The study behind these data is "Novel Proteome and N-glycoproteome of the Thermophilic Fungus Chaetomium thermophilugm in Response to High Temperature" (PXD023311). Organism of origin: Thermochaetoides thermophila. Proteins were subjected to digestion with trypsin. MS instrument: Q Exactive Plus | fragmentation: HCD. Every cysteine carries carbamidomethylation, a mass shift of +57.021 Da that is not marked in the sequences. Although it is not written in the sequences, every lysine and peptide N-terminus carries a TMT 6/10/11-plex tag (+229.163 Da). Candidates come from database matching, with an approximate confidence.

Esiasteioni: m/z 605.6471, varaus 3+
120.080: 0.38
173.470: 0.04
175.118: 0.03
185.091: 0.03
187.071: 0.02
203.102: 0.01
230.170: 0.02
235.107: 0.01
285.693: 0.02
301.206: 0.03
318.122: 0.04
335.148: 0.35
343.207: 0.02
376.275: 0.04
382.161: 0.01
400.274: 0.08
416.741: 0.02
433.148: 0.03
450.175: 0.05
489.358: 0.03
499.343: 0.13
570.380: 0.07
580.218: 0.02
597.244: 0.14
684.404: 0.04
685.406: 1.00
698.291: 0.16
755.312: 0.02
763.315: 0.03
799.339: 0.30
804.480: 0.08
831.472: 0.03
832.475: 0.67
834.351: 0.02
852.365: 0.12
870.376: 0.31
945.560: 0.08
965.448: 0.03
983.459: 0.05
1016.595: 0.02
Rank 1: AVVADFLATTFDCR
How sure: 0.99
Other contenders: none close
PTMs: only the fixed ones
Formula: C78[13C]4H128N19[15N]O24S
Monoisotopic mass: 1813.9236 Da
Share of listed intensity explained: 93%
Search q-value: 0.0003
Observed mass: 1813.919 Da
Peak assignments:
120.080  Imm-F
175.118  y(1)
185.091  int(TT-H2O)
187.071  int(AD)
203.102  int(TT)
230.170  cleaved tag
301.206  b(1)
318.122  y(2)-NH3
335.148  y(2)
400.274  b(2)
433.148  y(3)-NH3
450.175  y(3)
499.343  b(3)
570.380  b(4)
580.218  y(4)-NH3
597.244  y(4)
685.406  b(5)
698.291  y(5)
799.339  y(6)
804.480  a(6)
832.475  b(6)
852.365  y(7)-H2O
870.376  y(7)
945.560  b(7)
965.448  y(8)-H2O
983.459  y(8)
1016.595  b(8)